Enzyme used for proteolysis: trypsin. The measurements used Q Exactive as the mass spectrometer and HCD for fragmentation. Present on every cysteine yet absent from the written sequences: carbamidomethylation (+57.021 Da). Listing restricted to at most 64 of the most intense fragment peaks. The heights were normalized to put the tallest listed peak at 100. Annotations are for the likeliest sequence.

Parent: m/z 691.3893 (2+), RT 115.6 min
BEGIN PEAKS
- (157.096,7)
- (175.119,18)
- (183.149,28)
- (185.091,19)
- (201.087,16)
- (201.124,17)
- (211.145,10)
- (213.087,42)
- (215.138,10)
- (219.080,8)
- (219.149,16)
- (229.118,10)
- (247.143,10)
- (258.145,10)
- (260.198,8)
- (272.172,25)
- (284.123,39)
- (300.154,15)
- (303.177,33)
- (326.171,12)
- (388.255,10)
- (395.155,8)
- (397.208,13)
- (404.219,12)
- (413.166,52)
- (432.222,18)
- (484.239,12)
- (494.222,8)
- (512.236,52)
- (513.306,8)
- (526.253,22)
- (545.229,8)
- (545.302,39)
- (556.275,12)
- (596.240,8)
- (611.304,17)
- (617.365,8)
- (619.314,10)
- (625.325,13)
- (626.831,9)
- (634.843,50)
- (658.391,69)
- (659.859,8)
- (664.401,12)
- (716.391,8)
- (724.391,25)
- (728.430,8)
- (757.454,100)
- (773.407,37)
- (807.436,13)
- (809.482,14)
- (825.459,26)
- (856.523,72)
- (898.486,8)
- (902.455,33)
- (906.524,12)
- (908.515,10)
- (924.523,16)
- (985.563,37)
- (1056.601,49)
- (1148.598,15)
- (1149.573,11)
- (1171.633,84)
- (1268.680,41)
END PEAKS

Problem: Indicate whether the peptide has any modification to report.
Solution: None to report.

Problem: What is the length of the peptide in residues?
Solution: It has 12 residues.

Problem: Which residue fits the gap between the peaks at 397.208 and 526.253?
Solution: A gap of 129.045 fits glutamate (E), residue mass 129.043.

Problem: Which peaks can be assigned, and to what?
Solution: y6 = 757.45 | y10 = 1171.63 | y7 = 856.52 | y5 = 658.39 | int. PDAE = 413.17 | int. PDAEV = 512.24 | y11^2 = 634.84 | y9 = 1056.60 | int. PD = 213.09 | y11 = 1268.68 | int. PDA = 284.12 | y4 = 545.30 | y8 = 985.56 | y2 = 303.18 | a2 = 183.15 | b7 = 724.39 | b5 = 526.25 | int. PD-CO = 185.09 | y3 = 432.22 | y1 = 175.12 | int. PDAEVV = 611.30 | int. EV-CO = 201.12 | int. AE = 201.09 | int. AEV = 300.15 | b4 = 397.21 | b6 = 625.33 | b3 = 326.17 | int. EV = 229.12 | b2 = 211.15

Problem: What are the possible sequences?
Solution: IPDAEVVLIEQR
Certainty: confident, 99%

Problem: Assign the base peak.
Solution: The peak at m/z 757.454 is y6: the last 6 residues (VLIEQR), charge 1+.